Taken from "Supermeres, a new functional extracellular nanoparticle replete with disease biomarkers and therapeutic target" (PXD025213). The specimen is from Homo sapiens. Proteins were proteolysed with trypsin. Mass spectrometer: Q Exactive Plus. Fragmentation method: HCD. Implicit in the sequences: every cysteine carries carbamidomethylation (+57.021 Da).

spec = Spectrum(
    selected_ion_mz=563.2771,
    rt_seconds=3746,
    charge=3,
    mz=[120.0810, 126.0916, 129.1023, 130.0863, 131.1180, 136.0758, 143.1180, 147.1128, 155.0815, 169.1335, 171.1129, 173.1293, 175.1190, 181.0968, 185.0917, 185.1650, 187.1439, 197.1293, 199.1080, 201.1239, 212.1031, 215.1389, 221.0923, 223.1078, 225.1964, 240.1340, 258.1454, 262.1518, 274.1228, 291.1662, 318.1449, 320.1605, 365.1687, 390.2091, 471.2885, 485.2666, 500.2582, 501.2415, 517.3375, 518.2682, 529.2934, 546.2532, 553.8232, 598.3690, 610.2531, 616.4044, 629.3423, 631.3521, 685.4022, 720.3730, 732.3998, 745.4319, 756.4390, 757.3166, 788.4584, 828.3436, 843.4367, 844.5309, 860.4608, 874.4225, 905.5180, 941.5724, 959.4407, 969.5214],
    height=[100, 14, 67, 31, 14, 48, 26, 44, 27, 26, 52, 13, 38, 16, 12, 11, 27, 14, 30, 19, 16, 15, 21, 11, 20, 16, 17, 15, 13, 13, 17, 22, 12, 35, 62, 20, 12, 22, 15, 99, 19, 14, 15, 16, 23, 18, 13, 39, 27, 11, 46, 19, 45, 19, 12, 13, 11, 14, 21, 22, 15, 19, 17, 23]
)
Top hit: [+42.0106]-KYEM[+15.9949]FAQTLQQSR (0.80); alternatively something else (0.20)
Observed mass: 1686.809 Da
Interpreted peaks:
* 175.1190 = y1 +R
* 262.1518 = y2 +S
* 390.2091 = y3 +Q
* 518.2682 = y4 +Q
* 631.3521 = y5 +L
* 732.3998 = y6 +T
* 860.4608 = y7 +Q
* 171.1129 = b1 +[+42.0106]-K
* 610.2531 = b4 +YEM[+15.9949]
* 757.3166 = b5 +F
* 500.2582 = y4-H2O
* 501.2415 = y4-NH3
* 843.4367 = y7-NH3
* 223.1078 = b3-H2O^2
* 546.2532 = b4-CH4SO
* 143.1180 = a1
* 120.0810 = imm F
* 136.0758 = imm Y